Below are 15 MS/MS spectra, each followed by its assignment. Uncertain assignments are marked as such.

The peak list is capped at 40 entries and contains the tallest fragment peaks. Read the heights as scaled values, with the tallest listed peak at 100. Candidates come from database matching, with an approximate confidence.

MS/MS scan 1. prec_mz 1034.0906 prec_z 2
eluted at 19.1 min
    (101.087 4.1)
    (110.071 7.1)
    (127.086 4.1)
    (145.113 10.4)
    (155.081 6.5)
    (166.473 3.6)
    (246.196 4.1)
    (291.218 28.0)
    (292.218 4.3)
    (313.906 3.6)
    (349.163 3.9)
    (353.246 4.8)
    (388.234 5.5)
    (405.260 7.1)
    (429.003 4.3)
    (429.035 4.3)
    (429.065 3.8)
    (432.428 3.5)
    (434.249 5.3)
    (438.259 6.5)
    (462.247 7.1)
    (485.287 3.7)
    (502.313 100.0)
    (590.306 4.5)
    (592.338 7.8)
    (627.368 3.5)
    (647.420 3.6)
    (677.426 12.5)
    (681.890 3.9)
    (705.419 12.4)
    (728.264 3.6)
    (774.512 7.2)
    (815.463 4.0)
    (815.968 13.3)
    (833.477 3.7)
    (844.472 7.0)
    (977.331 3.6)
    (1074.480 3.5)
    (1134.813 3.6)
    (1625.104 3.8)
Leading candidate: [+144.1021]-VHGPGIQSGTTNK[+144.1021]PNK[+144.1021] (firm, 99%)
Fragment assignments:
imm H	110.071
int GP-CO	127.086
int GP	155.081
y1	291.218
int HGPG	349.163
a2	353.246
y2-NH3	388.234
y2	405.260
b3	438.259
y3-NH3	485.287
y3	502.313
b5	592.338
a6	677.426
y10++	681.890
b6	705.419
y4	774.512
y13++	815.463
b7	833.477

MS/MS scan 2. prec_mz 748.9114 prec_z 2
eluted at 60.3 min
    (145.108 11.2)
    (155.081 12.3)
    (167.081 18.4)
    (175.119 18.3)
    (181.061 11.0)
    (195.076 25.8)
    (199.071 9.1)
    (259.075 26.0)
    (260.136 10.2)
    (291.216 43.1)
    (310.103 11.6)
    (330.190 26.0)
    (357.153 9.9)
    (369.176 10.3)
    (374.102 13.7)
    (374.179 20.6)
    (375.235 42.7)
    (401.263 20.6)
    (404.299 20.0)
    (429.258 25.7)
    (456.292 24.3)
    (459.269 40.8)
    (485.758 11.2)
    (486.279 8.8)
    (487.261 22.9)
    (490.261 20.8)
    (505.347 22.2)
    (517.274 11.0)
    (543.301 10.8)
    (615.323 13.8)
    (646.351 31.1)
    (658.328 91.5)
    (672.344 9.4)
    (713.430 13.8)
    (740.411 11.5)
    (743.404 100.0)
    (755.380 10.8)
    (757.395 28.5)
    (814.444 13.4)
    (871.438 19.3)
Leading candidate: [+144.1021]-TAAENDFVTLK[+144.1021] (good, 90%)
Fragment assignments:
tag ion	145.108
y1	291.216
y2	404.299
y3	505.347
b4	517.274
precursor-NH3++	740.411

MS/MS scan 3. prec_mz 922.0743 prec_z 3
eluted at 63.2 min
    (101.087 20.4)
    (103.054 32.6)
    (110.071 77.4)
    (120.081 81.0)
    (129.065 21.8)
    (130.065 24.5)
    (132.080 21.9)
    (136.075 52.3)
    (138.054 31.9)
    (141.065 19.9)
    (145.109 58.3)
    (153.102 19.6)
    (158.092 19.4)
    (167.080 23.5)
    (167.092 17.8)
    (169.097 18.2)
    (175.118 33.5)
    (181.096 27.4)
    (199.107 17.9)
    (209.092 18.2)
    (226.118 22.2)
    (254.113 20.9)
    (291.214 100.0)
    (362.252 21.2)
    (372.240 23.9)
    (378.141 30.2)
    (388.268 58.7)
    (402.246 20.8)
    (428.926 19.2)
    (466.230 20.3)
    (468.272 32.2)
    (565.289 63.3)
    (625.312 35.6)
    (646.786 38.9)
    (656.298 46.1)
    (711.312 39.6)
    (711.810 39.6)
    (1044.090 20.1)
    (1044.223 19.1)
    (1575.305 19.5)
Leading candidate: [+144.1021]-FGFC[+57.0215]PMAAHEEIC[+57.0215]TTNEGVMYR (tentative, 60%)
Fragment assignments:
imm H	110.071
imm F	120.081
imm Y	136.075
tag ion	145.109
y1-NH3	158.092
y1	175.118
a3	468.272
y5	625.312
b10++	646.786
b4	656.298
b11++	711.312
b11++ 13C	711.810

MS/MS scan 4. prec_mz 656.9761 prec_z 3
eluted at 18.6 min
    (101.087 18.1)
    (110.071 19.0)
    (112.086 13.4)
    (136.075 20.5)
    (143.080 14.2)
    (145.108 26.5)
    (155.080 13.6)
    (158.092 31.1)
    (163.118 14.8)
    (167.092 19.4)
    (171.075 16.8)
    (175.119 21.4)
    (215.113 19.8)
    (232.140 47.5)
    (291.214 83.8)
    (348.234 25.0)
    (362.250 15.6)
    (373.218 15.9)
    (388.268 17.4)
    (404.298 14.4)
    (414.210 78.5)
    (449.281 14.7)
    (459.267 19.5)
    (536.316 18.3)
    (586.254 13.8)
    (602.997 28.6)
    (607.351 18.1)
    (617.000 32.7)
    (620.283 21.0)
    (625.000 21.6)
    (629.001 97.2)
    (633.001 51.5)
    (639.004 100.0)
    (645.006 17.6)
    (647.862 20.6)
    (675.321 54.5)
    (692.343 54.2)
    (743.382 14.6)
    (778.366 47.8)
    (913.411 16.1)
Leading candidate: [+144.1021]-VTC[+57.0215]DGAYRPVC[+57.0215]AQDGR (tentative, 60%)
Fragment assignments:
imm R-NH3	112.086
imm Y	136.075
tag ion	145.108
y1-NH3	158.092
y1	175.119
y2-NH3	215.113
y2	232.140
b4	620.283
y12++	675.321

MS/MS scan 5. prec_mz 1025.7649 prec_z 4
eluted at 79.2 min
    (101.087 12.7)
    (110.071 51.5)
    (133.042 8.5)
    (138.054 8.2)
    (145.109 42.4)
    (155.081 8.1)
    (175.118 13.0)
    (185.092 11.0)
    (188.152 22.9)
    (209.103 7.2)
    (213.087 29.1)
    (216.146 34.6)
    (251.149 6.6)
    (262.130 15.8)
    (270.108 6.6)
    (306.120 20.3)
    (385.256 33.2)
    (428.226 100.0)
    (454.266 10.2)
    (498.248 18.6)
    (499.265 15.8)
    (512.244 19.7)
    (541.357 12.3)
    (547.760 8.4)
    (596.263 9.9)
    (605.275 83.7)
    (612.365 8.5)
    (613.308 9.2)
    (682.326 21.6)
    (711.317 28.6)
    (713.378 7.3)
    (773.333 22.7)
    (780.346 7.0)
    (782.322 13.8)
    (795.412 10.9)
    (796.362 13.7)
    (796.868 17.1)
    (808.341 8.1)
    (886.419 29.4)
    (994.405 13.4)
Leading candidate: [+144.1021]-APDAGGC[+57.0215]LHADPDLGVLC[+57.0215]PTGC[+57.0215]QLQEALLQQERPIR (good, 90%)
Fragment assignments:
imm H	110.071
imm C(cam)	133.042
tag ion	145.109
y1	175.118
int PD-CO	185.092
a1	188.152
int HA	209.103
int PD	213.087
b1	216.146
int LH	251.149
y3	385.256
b3	428.226
b4	499.265
b9++	512.244
y4	541.357
b10++	547.760
b11-H2O++	596.263
b11++	605.275
y10++	612.365
b6	613.308
b13++	711.317
b7	773.333
b15++	796.362
b15++ 13C	796.868
b8	886.419

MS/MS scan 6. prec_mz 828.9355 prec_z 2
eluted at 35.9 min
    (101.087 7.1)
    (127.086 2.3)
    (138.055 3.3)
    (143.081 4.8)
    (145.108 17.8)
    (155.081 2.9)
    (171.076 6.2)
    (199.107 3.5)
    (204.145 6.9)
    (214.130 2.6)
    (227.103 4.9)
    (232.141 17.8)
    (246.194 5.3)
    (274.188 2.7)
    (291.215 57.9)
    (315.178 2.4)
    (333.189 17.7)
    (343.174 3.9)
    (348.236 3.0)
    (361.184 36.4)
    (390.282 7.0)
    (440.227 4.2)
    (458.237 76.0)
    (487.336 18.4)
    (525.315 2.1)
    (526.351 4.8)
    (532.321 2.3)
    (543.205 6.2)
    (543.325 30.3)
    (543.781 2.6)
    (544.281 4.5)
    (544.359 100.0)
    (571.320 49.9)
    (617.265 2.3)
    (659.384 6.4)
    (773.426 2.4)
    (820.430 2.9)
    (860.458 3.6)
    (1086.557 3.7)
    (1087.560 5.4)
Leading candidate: [+144.1021]-SEPIPESNDGPVK[+144.1021] (firm, 99%)
Fragment assignments:
int GP-CO	127.086
tag ion	145.108
int GP	155.081
int EP-CO	199.107
a1	204.145
int EP	227.103
b1	232.141
y1-NH3	274.188
y1	291.215
a2	333.189
b2-H2O	343.174
b2	361.184
y2	390.282
b3-H2O	440.227
b3	458.237
y3	487.336
y4-H2O	526.351
int PESND	543.205
a4	543.325
y9++	543.781
y4	544.359
b4	571.320
y5	659.384
y6	773.426
precursor-NH3++	820.430
y7	860.458
y9	1086.557

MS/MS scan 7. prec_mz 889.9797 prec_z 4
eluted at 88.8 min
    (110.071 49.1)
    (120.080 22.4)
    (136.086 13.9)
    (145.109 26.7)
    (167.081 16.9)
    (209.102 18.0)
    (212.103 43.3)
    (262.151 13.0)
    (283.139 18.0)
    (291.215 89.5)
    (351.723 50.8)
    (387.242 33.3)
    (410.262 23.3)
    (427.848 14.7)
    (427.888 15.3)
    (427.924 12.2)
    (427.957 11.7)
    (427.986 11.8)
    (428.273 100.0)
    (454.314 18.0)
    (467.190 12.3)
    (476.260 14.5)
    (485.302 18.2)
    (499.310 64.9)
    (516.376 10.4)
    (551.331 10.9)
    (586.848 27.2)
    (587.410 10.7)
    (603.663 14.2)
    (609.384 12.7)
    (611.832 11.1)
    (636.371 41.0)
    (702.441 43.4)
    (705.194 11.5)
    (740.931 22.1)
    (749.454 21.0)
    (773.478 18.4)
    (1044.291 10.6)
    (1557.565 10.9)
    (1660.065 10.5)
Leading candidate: [+144.1021]-K[+144.1021]VADALTNAVAHVDDMPNALSALSDLHAHK[+144.1021] (good, 90%)
Fragment assignments:
imm H	110.071
tag ion	145.109
int AH	209.102
int PN	212.103
int PNA	283.139
y1	291.215
b4++	351.723
b5++	387.242
y2-H2O	410.262
y2	428.273
int HVDD	467.190
y7++	476.260
b7-H2O++	485.302
y3	499.310
b2	516.376
b8++	551.331
b9++	586.848
b3	587.410
b15+++	603.663
y10++	611.832
y4	636.371
b4	702.441
y5	749.454
b5	773.478

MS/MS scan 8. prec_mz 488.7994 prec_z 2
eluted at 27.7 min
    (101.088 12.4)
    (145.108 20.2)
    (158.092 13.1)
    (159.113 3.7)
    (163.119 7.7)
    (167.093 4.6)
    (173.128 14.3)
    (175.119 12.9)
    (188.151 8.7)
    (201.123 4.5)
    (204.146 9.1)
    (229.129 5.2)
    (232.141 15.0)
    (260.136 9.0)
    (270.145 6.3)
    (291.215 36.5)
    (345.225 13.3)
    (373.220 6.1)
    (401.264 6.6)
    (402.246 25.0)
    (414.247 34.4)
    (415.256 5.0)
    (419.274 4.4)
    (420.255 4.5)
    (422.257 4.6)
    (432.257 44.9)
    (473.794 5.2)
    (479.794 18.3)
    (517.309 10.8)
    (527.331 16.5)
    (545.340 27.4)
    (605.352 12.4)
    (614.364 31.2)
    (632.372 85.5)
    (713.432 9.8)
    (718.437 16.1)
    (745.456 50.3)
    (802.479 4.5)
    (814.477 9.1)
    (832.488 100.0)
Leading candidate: [+144.1021]-SISISVAR (firm, 99%)
Fragment assignments:
tag ion	145.108
y1-NH3	158.092
int IS-CO	173.128
y1	175.119
int IS	201.123
a1	204.146
y2-NH3	229.129
b1	232.141
b2	345.225
b3-H2O	414.247
b3	432.257
precursor-H2O++	479.794
b4-H2O	527.331
b4	545.340
b5-H2O	614.364
b5	632.372
b6-H2O	713.432
y7	745.456
b7	802.479

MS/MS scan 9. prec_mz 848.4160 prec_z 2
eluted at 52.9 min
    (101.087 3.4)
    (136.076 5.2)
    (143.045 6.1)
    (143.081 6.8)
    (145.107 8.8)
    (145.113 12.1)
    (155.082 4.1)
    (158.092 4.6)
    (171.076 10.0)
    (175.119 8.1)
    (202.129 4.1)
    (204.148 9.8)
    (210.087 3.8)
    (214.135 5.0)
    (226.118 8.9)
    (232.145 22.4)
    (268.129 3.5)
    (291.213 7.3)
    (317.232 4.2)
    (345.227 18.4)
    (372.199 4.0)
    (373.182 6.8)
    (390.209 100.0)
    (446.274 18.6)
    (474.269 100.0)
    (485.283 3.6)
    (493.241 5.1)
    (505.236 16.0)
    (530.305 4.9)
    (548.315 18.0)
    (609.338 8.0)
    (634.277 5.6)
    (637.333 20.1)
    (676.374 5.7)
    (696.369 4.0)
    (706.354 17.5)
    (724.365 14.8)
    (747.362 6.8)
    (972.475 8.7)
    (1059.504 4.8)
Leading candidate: [+144.1021]-SIEYSPQLEDAGSR (firm, 99%)
Fragment assignments:
imm Y	136.076
y1-NH3	158.092
y1	175.119
a1	204.148
int PQ	226.118
b1	232.145
a2	317.232
b2	345.227
y4-H2O	372.199
y4-NH3	373.182
y4	390.209
a3	446.274
b3	474.269
y5	505.236
a4	609.338
y6	634.277
b4	637.333
a5	696.369
b5-H2O	706.354
b5	724.365
y7	747.362
y9	972.475
y10	1059.504

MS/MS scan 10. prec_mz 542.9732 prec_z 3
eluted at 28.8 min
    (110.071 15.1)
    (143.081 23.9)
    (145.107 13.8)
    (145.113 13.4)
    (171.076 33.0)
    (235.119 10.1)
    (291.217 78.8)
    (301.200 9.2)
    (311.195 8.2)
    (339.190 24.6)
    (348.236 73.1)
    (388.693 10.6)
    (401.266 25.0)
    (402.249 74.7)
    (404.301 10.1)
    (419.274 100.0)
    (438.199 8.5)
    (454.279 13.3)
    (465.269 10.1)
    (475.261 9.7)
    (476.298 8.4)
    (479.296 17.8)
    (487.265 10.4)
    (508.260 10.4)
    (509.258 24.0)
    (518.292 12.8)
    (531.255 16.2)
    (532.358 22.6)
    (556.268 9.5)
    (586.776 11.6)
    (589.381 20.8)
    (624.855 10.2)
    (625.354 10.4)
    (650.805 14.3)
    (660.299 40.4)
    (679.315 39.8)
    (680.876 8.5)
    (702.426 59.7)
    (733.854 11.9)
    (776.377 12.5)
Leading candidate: [+144.1021]-GAVDGGLSIPHSTK[+144.1021] (tentative, 60%)
Fragment assignments:
imm H	110.071
y1	291.217
y3	479.296
b4	487.265

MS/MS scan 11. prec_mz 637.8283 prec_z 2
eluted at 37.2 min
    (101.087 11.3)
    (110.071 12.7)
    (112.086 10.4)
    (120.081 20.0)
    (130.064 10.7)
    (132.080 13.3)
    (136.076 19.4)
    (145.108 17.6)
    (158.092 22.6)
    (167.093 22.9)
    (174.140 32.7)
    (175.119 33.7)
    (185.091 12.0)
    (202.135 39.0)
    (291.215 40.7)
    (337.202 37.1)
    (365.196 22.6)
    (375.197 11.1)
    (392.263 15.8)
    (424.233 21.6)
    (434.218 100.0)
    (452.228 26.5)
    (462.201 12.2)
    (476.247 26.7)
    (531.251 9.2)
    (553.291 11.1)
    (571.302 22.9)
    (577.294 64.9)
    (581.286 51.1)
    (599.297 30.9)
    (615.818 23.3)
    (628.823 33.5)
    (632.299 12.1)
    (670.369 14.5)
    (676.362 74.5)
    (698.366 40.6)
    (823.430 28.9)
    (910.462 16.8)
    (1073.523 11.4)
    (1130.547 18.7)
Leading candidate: [+144.1021]-GYSFVTTAER (firm, 99%)
Fragment assignments:
imm R-NH3	112.086
imm F	120.081
imm Y	136.076
tag ion	145.108
y1-NH3	158.092
y1	175.119
a2	337.202
b2	365.196
y3	375.197
a3	424.233
b3-H2O	434.218
b3	452.228
y4	476.247
a4	571.302
y5	577.294
b4-H2O	581.286
b4	599.297
precursor-H2O++	628.823
a5	670.369
y6	676.362
b5	698.366
y7	823.430
y8	910.462
y9	1073.523

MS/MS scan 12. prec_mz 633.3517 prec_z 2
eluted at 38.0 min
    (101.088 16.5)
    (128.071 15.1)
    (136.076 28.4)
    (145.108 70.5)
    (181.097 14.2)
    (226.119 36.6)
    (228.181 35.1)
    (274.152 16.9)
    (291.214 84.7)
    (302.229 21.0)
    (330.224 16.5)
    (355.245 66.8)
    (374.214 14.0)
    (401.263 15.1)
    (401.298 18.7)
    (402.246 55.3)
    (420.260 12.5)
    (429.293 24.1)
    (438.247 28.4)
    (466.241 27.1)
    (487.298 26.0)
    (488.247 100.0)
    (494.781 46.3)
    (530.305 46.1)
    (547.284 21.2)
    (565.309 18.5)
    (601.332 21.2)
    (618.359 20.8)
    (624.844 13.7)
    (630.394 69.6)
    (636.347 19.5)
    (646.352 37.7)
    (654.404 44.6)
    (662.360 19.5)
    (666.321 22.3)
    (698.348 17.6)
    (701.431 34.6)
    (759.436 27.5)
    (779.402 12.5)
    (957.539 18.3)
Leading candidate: [+144.1021]-LTQLYEQAR (fair, 70%)
Fragment assignments:
imm Y	136.076
tag ion	145.108
y3	374.214
b3	487.298
precursor-NH3++	624.844
y5	666.321
y6	779.402

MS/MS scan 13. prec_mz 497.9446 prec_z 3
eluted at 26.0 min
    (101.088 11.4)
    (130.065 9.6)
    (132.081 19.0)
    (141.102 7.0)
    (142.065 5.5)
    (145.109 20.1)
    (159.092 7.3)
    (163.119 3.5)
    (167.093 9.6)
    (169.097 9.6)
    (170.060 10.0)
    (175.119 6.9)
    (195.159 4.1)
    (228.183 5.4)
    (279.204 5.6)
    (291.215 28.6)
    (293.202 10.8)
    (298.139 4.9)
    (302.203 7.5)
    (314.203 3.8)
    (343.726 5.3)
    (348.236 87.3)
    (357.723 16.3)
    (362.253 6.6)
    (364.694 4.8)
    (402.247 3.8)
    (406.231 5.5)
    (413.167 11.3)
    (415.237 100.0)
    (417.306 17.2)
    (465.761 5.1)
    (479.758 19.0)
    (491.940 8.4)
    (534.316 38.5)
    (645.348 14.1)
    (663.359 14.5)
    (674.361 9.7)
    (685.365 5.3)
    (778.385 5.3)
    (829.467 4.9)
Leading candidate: [+144.1021]-K[+144.1021]PAEDEWGK[+144.1021] (firm, 99%)
Fragment assignments:
int PA-CO	141.102
tag ion	145.109
imm W	159.092
int PA	169.097
y1	291.215
b3++	293.202
int PAE	298.139
y2	348.236
b4++	357.723
b5-H2O++	406.231
int PAED	413.167
b5++	415.237
b1	417.306
b6++	479.758
precursor-H2O+++	491.940
y3	534.316
y4-H2O	645.348
y4	663.359
y5	778.385
b5	829.467

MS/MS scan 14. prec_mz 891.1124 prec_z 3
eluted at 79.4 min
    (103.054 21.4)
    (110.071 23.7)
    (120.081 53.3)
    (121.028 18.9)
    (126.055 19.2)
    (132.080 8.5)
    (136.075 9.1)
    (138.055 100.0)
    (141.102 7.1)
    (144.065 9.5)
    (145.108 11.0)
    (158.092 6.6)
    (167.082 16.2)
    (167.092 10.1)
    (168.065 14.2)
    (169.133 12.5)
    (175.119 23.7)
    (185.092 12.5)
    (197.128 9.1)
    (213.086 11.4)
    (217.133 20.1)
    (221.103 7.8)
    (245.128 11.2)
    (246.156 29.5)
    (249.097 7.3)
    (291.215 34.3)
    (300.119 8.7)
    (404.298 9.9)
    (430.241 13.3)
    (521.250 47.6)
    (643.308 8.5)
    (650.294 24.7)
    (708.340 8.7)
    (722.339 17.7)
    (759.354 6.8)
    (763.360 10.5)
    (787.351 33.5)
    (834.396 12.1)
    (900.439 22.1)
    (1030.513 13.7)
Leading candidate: [+144.1021]-FNDEHIPDSPFVVPVASLSDDAR (good, 90%)
Fragment assignments:
imm H	110.071
imm F	120.081
tag ion	145.108
y1-NH3	158.092
int SP-H2O	167.082
int VP-CO	169.133
y1	175.119
int SP	185.092
int VP	197.128
int PD	213.086
int PF-CO	217.133
int PF	245.128
y2	246.156
int PDS	300.119
b3	521.250
int PDSPFV	643.308
b4	650.294
b11++	722.339
a5	759.354
y7	763.360
b5	787.351
y8	834.396
b6	900.439
y10	1030.513

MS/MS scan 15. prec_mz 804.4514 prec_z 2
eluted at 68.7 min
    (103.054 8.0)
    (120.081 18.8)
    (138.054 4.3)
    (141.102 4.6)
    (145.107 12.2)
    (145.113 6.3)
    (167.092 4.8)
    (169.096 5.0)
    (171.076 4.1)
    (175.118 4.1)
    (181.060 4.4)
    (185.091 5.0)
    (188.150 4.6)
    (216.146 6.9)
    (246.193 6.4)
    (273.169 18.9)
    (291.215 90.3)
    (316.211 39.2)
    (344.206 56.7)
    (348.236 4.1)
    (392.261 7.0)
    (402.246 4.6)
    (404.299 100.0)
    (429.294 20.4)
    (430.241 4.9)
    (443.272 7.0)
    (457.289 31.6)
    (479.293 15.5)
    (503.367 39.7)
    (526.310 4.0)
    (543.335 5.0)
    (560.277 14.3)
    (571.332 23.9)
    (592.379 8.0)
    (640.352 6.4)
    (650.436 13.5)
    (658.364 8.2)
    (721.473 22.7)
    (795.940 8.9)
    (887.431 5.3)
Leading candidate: [+144.1021]-AGALNSNDAFVLK[+144.1021] (firm, 99%)
Fragment assignments:
imm F	120.081
a1	188.150
b1	216.146
b2	273.169
y1	291.215
a3	316.211
b3	344.206
y2	404.299
a4	429.294
b4	457.289
y3	503.367
a5	543.335
b5	571.332
b6-H2O	640.352
y4	650.436
b6	658.364
y5	721.473
precursor-NH3++	795.940
b8	887.431

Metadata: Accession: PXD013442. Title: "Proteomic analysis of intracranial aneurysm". Organism: Homo sapiens. Pooled tissue disrupted in liquid nitrogen, lysed in 0.5% SDS/100 mM TEAB, BCA assay; serum pooled and depleted with MARS-14 column; iTRAQ labelling; LC-MS/MS on LTQ Orbitrap. Sample conditions: material: brain vessel tissue; groups in itraq mix: control and three intracranial aneurysm subgroups (pooled). Cleavage enzyme: trypsin. For these measurements the instrument was LTQ Orbitrap and fragmentation was done by HCD.